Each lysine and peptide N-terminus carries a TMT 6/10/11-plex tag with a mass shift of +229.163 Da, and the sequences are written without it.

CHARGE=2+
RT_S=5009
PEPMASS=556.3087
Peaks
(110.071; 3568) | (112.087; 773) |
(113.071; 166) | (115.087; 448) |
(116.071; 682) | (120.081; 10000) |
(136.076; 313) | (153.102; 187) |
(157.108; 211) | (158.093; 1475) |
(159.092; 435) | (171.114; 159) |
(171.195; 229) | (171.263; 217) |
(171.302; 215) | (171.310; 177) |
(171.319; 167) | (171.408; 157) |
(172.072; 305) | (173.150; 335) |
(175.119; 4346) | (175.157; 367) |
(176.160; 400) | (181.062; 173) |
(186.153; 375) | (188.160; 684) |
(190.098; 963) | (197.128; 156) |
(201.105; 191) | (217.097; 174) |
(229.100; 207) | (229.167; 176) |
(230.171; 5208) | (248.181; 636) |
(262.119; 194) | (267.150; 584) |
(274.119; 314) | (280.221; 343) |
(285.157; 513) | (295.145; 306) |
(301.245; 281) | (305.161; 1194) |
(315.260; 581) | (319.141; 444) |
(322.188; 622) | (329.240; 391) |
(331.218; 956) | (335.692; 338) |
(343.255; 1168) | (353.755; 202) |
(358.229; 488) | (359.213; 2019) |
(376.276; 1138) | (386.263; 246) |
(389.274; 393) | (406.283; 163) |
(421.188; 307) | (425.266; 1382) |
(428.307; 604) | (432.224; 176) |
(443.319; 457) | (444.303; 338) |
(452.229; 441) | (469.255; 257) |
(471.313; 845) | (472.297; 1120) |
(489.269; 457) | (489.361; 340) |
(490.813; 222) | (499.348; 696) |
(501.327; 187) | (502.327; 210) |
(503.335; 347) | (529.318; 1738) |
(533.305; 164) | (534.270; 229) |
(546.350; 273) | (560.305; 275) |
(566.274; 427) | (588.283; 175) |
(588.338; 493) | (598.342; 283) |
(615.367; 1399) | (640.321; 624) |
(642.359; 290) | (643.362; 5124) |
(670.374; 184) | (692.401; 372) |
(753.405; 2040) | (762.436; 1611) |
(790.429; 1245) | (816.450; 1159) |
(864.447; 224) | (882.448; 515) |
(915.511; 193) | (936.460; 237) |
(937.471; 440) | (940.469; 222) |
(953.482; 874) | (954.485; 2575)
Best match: ELGNFFR (confidence 99%)
Monoisotopic mass: 1110.6025 Da
Share of listed intensity explained: 58%
Bond coverage: 6 of 6
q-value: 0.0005
Taxon: Homo sapiens
Matched peaks: imm(R-NH3) = 112.087, imm(F) = 120.081, y1-H2O = 157.108, y1-NH3 = 158.093, LG internal = 171.114, GN internal = 172.072, y1 = 175.119, intact tag = 230.171, NF internal = 262.119, FF-CO internal = 267.150, LGN internal = 285.157, FF internal = 295.145, y2-NH3 = 305.161, GNF internal = 319.141, y2 = 322.188, a1 = 331.218, b1 = 359.213, LGNF internal = 432.224, a2 = 444.303, y3-NH3 = 452.229, y3 = 469.255, b2 = 472.297, a3 = 501.327, b3 = 529.318, y4-NH3 = 566.274, a4 = 615.367, y5 = 640.321, b4 = 643.362, y6 = 753.405, a5 = 762.436, b5 = 790.429

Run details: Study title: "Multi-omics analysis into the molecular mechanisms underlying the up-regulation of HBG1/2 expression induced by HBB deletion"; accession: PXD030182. The sample material stems from Homo sapiens. The study asks how homozygous knockout of HBB in the human erythroid progenitor cell line HUDEP2 leads to up-regulation of HBG1/2 (fetal globin). Wild-type and HBB-knockout cells (three biological replicates each) were compared by ATAC-seq, RNA-seq, TMT-labelled proteomics and TiO2-enriched phosphoproteomics. Conditions of this sample: strain: HUDEP2; material: cells; mixed conditions: wild type and HBB knockout. Protease: trypsin. The spectra come from LTQ Orbitrap, and fragmentation was by HCD.